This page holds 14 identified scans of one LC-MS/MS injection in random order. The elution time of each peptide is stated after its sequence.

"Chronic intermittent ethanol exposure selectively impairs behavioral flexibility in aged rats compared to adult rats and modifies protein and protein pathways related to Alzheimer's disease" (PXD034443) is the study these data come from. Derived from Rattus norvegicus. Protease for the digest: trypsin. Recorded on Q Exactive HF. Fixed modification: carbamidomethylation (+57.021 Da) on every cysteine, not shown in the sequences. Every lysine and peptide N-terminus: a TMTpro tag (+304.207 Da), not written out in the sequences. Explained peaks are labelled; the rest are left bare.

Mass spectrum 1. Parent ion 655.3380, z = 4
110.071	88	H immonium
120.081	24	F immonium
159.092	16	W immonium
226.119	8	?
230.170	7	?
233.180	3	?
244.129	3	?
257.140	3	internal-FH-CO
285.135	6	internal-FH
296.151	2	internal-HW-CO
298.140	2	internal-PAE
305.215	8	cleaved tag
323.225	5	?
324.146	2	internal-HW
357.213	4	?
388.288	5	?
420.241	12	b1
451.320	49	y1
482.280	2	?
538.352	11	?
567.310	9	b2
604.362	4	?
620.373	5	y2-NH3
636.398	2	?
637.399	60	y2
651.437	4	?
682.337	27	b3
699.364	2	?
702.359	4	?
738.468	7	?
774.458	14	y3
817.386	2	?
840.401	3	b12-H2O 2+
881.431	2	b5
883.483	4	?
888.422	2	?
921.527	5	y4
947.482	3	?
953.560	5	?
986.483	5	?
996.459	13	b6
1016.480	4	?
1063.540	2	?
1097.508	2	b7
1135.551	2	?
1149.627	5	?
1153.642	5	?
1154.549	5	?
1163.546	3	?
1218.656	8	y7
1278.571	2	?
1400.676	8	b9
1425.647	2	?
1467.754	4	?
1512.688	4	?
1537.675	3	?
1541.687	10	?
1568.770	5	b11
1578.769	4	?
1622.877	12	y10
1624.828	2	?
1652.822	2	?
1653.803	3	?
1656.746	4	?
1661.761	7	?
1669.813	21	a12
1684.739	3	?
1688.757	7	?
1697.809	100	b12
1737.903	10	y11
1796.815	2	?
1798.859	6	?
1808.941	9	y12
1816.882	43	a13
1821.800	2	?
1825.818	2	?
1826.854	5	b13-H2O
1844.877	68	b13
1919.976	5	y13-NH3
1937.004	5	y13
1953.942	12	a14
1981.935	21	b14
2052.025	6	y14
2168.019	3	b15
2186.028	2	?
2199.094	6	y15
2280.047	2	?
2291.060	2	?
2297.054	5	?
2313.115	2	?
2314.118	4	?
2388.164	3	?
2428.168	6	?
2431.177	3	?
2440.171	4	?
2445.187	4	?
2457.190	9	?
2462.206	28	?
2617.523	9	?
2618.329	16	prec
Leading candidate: DFDQADTFRPAEFHWK
Posterior probability: 99%
Runners-up: none in contention
RT: 79.8 min

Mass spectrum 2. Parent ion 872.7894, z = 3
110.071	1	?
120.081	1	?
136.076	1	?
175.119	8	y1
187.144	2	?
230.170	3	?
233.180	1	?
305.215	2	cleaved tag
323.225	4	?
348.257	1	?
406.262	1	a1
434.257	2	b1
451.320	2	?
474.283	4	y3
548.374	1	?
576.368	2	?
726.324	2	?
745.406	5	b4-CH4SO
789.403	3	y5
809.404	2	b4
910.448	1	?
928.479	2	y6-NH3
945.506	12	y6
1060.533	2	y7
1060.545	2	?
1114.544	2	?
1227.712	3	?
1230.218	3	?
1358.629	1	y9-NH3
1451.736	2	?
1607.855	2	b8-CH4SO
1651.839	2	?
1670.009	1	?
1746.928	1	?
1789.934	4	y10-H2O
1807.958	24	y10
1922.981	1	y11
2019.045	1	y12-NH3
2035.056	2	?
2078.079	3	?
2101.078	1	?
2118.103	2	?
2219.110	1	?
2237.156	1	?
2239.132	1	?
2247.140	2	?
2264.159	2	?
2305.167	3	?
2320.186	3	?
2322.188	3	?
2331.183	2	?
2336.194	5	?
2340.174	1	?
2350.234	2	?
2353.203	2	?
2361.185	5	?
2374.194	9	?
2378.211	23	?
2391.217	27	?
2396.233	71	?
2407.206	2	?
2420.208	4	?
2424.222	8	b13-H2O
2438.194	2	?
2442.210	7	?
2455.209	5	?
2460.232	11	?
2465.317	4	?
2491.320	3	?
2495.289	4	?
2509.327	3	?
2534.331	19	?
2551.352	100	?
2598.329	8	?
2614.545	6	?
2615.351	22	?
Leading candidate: EM(+15.99)IDKWEDRWEWLR
Posterior probability: 99%
Runners-up: none in contention
RT: 82.5 min

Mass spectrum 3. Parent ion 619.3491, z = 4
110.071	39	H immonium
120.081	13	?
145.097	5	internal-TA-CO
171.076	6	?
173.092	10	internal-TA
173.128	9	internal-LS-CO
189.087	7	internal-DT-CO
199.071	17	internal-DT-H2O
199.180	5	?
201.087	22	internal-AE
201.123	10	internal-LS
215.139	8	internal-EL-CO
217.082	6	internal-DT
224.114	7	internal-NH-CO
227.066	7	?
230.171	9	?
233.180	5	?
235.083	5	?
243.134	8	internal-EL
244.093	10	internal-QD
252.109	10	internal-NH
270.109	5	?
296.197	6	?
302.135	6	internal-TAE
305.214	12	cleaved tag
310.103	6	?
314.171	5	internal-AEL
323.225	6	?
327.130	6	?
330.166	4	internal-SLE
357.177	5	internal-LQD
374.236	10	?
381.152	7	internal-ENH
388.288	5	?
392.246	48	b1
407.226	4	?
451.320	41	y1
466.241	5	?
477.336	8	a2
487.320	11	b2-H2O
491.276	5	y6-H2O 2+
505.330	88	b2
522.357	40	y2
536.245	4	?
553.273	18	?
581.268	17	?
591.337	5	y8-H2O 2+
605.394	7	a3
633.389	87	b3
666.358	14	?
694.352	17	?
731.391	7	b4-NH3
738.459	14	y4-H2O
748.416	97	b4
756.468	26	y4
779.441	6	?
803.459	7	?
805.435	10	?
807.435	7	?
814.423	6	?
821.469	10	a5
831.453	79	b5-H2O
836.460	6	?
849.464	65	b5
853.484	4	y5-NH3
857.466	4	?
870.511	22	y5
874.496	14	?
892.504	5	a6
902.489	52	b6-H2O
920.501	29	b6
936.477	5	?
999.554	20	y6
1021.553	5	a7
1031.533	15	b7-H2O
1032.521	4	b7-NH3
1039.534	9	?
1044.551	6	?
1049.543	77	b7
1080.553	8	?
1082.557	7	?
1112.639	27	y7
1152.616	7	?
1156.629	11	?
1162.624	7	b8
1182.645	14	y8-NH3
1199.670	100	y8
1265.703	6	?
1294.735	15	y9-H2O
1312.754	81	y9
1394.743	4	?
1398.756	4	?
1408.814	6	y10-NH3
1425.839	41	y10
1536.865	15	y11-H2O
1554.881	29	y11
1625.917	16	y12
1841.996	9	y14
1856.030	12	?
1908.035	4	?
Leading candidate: SLQDTAELLSLENHPAK
Posterior probability: 99%
Runners-up: none in contention
RT: 84.4 min

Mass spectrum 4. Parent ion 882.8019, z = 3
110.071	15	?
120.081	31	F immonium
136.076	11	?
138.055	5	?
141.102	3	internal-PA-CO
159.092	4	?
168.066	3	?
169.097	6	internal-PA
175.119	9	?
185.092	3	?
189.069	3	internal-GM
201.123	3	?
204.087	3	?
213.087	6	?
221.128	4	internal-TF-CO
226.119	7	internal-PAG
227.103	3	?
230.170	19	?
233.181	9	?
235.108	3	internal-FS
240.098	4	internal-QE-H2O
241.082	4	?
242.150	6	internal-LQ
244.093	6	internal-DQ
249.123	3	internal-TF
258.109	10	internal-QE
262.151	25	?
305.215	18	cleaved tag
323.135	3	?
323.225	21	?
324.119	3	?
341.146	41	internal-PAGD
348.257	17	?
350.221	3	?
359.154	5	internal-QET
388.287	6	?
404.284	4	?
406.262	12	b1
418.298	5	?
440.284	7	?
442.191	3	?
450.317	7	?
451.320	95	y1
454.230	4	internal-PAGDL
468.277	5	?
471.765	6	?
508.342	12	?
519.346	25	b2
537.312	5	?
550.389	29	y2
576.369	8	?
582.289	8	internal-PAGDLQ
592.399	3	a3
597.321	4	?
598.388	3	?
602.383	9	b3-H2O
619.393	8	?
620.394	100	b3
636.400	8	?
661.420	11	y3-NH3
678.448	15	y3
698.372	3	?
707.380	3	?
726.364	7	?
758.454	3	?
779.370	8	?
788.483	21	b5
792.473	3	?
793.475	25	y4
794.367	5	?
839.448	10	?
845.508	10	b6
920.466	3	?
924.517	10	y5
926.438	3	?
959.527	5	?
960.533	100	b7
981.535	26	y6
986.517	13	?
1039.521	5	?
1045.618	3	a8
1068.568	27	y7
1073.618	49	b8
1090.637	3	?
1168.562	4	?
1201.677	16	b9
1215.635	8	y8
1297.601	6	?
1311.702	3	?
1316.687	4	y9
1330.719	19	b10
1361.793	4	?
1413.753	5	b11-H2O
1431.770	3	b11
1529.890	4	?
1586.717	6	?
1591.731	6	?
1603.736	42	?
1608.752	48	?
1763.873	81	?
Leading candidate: TLTPAGDLQETFSGMDQVK
Posterior probability: 99%
Runners-up: none in contention
RT: 95.4 min

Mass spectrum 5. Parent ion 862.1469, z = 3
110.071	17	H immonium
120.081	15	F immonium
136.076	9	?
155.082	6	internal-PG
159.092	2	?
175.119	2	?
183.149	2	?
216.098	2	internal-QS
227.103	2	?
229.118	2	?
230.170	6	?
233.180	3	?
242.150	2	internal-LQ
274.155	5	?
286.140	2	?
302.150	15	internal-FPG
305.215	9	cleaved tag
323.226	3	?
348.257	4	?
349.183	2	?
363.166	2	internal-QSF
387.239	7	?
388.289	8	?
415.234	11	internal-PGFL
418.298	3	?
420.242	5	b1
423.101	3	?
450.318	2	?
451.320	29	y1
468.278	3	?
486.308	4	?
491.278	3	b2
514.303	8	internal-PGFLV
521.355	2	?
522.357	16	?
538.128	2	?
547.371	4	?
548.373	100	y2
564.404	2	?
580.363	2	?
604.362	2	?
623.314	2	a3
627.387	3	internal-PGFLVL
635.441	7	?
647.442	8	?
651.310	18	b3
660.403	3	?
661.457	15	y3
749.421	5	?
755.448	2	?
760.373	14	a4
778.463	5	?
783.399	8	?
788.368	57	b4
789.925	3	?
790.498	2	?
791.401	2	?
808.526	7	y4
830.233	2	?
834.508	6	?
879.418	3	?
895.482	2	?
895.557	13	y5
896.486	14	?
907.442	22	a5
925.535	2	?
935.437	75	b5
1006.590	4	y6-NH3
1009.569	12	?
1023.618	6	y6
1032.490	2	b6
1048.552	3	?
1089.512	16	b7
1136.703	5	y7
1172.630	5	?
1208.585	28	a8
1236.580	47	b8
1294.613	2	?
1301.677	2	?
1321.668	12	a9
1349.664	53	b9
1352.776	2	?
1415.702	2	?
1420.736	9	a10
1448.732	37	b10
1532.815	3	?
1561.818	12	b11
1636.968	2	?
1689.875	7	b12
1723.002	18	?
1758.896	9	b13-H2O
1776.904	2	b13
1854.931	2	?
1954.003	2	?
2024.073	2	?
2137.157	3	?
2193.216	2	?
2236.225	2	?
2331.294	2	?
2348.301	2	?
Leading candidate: DACHFPGFLVLQSFLPK
Posterior probability: 99%
Runners-up: none in contention
RT: 106.0 min

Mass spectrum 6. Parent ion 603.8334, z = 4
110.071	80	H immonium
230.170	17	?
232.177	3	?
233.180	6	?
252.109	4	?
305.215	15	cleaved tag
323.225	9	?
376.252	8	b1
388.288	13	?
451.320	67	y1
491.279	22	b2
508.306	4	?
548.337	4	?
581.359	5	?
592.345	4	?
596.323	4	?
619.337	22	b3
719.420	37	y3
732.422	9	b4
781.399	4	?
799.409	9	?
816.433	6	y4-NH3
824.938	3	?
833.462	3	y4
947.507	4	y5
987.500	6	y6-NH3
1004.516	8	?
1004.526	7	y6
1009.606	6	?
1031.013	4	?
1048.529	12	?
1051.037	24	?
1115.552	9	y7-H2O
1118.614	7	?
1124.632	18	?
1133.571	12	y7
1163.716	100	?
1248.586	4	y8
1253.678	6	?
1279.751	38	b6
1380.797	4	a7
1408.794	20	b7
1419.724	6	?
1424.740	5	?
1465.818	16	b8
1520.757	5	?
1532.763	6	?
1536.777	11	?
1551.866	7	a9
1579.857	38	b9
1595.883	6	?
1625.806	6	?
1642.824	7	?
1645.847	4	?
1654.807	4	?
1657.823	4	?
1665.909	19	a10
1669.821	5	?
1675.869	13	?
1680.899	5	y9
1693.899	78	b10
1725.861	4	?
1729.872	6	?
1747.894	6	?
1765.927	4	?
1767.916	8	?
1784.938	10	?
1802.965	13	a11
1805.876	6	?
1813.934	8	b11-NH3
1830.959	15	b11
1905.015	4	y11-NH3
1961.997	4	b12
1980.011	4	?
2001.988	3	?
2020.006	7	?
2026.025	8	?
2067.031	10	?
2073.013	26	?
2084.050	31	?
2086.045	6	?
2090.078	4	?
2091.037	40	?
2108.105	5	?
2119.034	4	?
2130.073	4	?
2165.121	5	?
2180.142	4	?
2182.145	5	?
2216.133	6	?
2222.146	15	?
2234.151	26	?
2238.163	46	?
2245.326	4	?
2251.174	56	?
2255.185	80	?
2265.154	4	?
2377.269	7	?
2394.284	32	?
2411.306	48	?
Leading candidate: ADQLKDEGNNHMK
Posterior probability: 99%
Runners-up: none in contention
RT: 43.0 min

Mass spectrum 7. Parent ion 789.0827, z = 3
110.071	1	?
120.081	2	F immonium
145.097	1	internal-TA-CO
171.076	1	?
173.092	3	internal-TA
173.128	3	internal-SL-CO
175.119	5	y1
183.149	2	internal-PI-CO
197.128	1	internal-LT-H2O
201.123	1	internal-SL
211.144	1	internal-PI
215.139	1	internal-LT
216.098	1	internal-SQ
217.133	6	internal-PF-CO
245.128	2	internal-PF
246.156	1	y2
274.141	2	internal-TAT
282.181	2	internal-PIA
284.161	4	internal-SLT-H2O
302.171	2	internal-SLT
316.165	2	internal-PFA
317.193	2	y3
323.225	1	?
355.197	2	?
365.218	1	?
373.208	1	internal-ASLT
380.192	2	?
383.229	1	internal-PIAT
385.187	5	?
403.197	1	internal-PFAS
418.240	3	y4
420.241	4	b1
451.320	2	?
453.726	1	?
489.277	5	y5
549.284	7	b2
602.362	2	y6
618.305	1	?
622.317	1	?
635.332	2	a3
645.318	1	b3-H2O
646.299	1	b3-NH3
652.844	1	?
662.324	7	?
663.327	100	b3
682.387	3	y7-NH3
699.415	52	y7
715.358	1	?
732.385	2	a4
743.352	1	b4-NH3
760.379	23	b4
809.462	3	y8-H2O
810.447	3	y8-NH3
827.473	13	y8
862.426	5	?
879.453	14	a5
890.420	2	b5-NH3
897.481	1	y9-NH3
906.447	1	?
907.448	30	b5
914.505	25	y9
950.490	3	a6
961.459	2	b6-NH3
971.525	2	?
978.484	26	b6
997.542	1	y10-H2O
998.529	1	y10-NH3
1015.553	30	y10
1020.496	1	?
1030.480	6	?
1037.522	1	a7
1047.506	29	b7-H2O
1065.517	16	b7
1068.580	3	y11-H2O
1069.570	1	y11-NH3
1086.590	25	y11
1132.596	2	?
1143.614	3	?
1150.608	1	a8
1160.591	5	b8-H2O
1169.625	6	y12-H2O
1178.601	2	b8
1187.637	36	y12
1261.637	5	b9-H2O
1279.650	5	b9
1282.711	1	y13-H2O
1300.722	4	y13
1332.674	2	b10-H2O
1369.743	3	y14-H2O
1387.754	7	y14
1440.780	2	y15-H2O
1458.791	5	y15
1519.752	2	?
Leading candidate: DENPFASLTATSQPIATAAR
Posterior probability: 99%
Runners-up: none in contention
RT: 91.4 min

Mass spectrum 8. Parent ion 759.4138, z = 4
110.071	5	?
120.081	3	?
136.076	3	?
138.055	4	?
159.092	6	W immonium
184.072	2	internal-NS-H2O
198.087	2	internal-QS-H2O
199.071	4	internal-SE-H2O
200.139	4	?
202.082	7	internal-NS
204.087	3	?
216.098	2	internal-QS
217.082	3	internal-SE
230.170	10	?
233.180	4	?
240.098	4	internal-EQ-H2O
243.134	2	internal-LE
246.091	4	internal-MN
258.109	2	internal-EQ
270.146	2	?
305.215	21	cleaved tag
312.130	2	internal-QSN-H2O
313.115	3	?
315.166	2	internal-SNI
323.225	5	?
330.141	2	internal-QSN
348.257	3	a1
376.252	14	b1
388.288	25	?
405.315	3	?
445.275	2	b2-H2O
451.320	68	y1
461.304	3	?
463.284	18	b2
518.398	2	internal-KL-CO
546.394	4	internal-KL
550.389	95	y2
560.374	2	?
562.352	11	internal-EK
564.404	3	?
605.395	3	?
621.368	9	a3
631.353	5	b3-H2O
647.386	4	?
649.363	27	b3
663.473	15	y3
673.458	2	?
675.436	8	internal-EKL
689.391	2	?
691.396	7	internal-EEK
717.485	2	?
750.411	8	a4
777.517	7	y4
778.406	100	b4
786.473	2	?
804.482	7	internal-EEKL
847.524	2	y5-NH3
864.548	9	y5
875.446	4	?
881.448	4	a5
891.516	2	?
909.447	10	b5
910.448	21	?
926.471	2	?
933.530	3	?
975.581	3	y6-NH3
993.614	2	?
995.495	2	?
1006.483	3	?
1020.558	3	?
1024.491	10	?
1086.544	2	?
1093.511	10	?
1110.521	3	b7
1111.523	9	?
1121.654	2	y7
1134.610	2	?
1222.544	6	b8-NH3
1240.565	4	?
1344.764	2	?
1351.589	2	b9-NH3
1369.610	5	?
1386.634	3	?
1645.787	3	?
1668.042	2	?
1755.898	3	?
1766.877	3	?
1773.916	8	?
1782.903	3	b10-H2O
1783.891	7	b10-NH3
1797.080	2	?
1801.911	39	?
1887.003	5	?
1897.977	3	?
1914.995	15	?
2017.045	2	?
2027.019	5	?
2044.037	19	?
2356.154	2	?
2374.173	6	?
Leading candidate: ASWEMNSEEKLEQSNIVK
Posterior probability: 99%
Runners-up: none in contention
RT: 79.1 min

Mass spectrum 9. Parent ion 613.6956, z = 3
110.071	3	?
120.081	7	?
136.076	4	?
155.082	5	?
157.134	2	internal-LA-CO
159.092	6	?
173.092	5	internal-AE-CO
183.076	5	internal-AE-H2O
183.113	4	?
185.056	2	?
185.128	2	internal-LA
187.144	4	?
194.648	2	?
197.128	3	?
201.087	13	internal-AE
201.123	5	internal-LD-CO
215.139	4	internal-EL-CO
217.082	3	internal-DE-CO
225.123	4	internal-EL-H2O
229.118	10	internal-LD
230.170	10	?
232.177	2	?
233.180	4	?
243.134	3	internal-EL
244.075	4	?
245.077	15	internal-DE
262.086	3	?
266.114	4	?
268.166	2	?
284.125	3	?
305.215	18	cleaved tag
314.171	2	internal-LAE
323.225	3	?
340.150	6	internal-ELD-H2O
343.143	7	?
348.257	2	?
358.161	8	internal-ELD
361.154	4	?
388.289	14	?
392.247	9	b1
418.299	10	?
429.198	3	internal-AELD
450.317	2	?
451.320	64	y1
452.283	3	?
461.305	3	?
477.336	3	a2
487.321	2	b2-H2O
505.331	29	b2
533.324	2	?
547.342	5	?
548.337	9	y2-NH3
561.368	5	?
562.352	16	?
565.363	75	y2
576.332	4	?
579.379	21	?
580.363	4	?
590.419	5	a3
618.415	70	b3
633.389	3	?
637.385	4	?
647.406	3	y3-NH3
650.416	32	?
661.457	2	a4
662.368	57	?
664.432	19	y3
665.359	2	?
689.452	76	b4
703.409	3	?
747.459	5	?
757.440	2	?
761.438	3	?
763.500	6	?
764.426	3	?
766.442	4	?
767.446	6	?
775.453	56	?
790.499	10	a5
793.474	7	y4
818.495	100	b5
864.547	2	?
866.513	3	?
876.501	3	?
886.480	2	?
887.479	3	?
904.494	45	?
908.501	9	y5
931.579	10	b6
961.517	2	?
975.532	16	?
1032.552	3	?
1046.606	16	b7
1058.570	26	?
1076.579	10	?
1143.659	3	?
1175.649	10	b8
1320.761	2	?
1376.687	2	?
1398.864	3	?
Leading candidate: SLLAELDEVNK
Posterior probability: 99%
Runners-up: none in contention
Probably mixed in: IEDLEATLAQK, 3+, precursor 613.70. Ions: 547.342 (b2) | 579.379 (y2) | 650.416 (y3) | 662.368 (b3) | 763.500 (y4) | 775.453 (b4) | 864.547 (y5) | 904.494 (b5) | 975.532 (b6) | 1076.579 (b7)
RT: 94.4 min

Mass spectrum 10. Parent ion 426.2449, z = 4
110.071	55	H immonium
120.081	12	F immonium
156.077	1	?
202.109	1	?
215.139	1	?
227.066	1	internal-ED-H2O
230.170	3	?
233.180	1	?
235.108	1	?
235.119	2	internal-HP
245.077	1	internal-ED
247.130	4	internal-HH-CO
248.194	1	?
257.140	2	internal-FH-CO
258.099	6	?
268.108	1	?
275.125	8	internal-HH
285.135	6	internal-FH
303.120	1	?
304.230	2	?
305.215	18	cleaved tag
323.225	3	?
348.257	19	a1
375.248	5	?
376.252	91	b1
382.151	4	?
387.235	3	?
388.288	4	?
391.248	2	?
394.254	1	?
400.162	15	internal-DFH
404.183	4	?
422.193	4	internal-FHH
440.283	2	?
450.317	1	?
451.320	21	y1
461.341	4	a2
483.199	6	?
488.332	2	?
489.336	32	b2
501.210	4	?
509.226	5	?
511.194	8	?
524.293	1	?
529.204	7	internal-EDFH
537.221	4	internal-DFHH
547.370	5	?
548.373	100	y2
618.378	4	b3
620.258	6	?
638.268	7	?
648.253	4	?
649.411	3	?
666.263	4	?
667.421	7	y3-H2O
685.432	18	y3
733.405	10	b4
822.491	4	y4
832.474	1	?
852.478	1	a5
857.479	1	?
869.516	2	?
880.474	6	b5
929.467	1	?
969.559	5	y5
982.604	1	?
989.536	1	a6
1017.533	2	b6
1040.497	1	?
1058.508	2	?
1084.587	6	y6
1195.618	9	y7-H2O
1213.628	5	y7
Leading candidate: ALEDFHHPK
Posterior probability: 99%
Runners-up: none in contention
RT: 42.7 min

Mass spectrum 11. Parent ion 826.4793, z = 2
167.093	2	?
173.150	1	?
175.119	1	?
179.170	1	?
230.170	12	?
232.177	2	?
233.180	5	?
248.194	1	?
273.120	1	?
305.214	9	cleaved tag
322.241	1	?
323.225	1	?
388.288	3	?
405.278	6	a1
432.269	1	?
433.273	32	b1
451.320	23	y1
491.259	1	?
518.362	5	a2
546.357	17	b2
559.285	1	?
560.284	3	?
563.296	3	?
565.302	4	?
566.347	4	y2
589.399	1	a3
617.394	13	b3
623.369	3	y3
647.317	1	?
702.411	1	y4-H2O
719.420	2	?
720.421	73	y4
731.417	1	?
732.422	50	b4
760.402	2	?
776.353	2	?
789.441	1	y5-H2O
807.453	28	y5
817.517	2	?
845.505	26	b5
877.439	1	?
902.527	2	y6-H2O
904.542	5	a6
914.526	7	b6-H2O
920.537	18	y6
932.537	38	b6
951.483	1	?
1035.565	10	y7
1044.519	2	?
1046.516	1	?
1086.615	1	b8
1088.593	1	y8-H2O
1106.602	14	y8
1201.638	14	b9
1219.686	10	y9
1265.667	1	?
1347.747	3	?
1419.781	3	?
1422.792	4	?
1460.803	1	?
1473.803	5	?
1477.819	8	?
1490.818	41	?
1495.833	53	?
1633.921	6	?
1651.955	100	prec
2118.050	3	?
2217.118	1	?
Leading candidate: QIADLSPGDK
Posterior probability: 99%
Runners-up: none in contention
RT: 66.3 min

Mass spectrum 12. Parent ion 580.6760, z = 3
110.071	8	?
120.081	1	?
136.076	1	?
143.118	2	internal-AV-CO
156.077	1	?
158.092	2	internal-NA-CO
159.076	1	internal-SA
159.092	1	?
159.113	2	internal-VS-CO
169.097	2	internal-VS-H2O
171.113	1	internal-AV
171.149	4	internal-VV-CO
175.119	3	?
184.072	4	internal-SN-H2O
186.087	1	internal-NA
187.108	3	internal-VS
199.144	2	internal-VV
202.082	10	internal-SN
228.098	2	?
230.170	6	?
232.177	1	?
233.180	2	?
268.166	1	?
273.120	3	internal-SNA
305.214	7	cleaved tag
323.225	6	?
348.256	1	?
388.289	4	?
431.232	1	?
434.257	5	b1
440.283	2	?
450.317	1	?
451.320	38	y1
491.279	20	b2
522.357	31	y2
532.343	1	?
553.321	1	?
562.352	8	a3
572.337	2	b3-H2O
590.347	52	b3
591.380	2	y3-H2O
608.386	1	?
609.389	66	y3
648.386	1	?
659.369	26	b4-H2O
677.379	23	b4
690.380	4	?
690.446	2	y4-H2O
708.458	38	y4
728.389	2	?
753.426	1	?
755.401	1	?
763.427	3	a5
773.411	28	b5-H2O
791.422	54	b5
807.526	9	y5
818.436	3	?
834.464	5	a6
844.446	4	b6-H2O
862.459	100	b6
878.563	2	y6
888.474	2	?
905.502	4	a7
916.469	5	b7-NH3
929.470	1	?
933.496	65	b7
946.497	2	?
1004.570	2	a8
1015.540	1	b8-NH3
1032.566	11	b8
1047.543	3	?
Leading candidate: EGVSNAAVVSAK
Posterior probability: 99%
Runners-up: none in contention
RT: 56.2 min

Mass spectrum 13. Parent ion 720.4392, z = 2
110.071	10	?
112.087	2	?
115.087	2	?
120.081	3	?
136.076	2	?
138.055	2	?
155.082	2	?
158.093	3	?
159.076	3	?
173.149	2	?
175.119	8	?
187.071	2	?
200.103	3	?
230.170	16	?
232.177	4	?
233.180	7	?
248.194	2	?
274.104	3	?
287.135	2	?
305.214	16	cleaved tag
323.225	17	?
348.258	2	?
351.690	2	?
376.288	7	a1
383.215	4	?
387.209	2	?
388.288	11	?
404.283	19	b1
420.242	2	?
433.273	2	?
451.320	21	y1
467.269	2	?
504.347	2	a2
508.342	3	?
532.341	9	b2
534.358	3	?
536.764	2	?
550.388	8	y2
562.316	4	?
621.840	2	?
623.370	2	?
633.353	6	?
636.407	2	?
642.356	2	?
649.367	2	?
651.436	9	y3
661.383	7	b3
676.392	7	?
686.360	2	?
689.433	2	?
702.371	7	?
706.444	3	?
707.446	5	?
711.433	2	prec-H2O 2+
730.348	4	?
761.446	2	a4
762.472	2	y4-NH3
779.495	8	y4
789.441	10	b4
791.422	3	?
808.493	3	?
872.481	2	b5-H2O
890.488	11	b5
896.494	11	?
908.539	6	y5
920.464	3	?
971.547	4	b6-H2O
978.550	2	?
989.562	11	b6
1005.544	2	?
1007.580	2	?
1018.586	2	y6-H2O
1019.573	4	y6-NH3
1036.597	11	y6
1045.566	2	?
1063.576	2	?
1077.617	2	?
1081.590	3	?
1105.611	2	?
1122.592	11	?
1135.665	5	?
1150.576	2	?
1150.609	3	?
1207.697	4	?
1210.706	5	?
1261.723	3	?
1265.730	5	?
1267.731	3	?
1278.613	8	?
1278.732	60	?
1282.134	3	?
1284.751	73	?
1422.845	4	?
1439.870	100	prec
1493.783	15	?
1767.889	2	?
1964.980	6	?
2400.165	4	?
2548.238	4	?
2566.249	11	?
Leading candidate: VQEQTVK
Posterior probability: 99%
Runners-up: none in contention
RT: 43.2 min

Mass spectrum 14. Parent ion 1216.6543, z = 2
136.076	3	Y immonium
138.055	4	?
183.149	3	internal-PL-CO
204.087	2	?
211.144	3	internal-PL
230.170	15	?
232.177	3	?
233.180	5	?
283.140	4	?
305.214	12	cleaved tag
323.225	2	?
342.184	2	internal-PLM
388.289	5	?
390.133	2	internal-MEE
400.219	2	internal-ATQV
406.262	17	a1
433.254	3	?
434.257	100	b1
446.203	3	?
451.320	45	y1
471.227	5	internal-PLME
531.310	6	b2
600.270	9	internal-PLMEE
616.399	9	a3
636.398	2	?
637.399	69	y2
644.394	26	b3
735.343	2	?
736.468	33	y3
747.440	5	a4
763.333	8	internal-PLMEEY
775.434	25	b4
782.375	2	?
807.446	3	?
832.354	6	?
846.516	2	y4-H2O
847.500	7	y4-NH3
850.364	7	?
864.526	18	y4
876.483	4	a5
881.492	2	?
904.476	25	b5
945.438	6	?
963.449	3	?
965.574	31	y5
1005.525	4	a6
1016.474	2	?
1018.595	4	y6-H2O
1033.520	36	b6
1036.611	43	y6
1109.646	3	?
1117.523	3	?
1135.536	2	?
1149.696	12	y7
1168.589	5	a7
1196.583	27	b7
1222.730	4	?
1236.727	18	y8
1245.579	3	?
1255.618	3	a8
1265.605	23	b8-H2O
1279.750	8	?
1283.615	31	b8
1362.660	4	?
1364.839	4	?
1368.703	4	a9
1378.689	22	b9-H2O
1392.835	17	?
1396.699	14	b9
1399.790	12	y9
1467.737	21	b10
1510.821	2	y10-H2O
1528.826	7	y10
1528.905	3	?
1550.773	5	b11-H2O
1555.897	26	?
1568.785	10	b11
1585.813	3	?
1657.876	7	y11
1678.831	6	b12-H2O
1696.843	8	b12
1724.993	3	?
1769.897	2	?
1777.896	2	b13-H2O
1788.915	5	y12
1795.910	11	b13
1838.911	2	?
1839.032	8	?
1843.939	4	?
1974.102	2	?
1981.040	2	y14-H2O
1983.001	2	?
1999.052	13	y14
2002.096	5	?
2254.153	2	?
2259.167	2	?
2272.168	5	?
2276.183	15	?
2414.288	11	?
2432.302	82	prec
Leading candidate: EPLMEEYSIATQVWK
Posterior probability: 99%
Runners-up: none in contention
RT: 101.9 min